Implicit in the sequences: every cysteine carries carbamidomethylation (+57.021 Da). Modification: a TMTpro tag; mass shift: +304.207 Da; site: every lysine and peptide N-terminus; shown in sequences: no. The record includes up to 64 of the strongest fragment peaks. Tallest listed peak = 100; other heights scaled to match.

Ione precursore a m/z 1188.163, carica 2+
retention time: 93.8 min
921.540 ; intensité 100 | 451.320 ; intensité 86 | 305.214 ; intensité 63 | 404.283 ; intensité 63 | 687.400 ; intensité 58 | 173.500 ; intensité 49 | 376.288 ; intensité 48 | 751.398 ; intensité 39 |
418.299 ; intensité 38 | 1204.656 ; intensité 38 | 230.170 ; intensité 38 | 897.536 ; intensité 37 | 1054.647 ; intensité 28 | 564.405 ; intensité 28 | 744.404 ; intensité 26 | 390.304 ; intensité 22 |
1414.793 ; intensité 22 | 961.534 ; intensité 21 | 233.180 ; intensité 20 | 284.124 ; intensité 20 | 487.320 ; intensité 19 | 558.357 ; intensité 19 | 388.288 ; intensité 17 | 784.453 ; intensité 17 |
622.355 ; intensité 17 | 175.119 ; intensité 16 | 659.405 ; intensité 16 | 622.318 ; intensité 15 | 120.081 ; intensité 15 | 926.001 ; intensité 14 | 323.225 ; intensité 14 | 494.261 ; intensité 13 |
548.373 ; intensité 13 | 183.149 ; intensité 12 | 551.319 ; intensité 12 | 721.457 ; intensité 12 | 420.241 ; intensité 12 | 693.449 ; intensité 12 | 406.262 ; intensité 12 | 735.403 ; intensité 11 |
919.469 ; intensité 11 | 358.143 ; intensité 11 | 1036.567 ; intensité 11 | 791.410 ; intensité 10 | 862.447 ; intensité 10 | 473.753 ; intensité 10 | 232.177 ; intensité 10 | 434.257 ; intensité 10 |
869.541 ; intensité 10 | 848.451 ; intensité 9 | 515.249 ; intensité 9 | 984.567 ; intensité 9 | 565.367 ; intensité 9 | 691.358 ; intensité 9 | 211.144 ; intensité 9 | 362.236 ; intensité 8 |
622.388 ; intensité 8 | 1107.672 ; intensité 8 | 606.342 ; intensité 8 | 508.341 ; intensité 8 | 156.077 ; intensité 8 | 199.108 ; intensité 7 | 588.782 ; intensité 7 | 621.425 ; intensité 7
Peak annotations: y(1) +K at 451.320, y(2) +L at 564.405, y(3) +E at 693.449, y(5) +PM at 921.540, y(6) +D at 1036.567, y(8) +PA at 1204.656, y(10) +PL at 1414.793, b(1) +V at 404.283, b(2) +M(+15.99) at 551.319, b(3) +A at 622.355, b(4) +E at 751.398, b(5) +P at 848.451, b(6) +I at 961.534, b(2)-CH4SO at 487.320, b(3)-CH4SO at 558.357, b(4)-CH4SO at 687.400, b(5)-CH4SO at 784.453, b(6)-CH4SO at 897.536, b(8)-CH4SO at 1107.672, a(1) at 376.288, internal PAD at 284.124, internal PME at 358.143, internal PLPAD at 494.261, cleaved tag at 305.214
Rank 1: VM(+15.99)AEPIPLPADPMELK
Estimated confidence: very high
Calculated monoisotopic mass: 2374.3137 Da; Bonds covered: 12 of 15; Neutral mass: 2374.311 Da

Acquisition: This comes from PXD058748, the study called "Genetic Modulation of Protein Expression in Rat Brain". Sampled organism(s): Rattus norvegicus. Conditions of this sample: material: whole brain. The sample was digested using trypsin. MS instrument: Orbitrap Fusion | fragmentation: HCD.